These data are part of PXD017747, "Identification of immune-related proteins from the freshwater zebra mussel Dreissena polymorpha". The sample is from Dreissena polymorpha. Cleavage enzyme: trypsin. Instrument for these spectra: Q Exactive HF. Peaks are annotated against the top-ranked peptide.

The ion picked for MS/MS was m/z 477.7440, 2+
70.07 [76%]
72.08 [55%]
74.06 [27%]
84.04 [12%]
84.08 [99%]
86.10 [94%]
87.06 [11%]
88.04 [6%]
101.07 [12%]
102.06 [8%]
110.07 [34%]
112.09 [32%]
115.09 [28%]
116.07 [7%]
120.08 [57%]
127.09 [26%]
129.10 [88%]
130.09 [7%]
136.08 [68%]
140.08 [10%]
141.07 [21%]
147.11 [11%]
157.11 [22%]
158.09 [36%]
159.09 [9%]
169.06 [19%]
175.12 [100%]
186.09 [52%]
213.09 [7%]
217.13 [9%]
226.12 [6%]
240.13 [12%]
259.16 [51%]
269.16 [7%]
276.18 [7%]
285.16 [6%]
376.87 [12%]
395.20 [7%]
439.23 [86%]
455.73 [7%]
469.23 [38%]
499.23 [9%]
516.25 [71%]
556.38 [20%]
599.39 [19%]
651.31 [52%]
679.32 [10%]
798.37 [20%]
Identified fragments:
175.12: y1
439.23: y3
70.07: Imm-P
516.25: b4
136.08: Imm-Y
120.08: Imm-F
651.31: y5
469.23: parent-NH3^2
158.09: y1-NH3
112.09: Imm-R-NH3
74.06: Imm-T
157.11: y1-H2O
798.37: y6
679.32: b5
499.23: b4-NH3
276.18: a2
213.09: internal PD
88.04: Imm-D
First choice: RFPDYTR
Confidence in the match: very high
PTMs: none; Calculated mass: 953.4719 Da; Precursor error: +1.6 ppm; Bond coverage: 5 of 6; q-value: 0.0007; Species: Dreissena polymorpha; Measured neutral mass: 953.473 Da; Stretches of unproven order: P3-D4